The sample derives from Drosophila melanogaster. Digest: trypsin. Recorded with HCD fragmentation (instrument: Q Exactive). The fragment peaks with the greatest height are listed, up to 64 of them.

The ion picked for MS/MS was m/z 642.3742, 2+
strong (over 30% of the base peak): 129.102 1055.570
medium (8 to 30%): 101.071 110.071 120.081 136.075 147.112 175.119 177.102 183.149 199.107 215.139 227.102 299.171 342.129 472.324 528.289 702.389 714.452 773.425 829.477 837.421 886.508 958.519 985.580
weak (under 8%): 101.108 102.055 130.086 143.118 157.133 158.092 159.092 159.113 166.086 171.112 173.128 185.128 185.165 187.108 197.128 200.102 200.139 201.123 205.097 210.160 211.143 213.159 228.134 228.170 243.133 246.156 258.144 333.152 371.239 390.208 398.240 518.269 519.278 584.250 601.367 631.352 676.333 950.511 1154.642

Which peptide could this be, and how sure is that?
VAQVLAALQAGSR
Probability: 0.99
Could also be: none found

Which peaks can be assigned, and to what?
imm(Q) (101.071); a2 (143.118); y1-17 (158.092); b2 (171.112); y1 (175.119); b3 (299.171); y4 (390.208); b4 (398.240); y5 (518.269); y6 (631.352); y7 (702.389); y8 (773.425); y9 (886.508); y10 (985.580)
Probably co-isolated: KVPEDLELLAR (2+), giving b2 (228.170); y2 (246.156); y4 (472.324); y5 (601.367); y6 (714.452); y7 (829.477); y8 (958.519); y9 (1055.570); y10 (1154.642)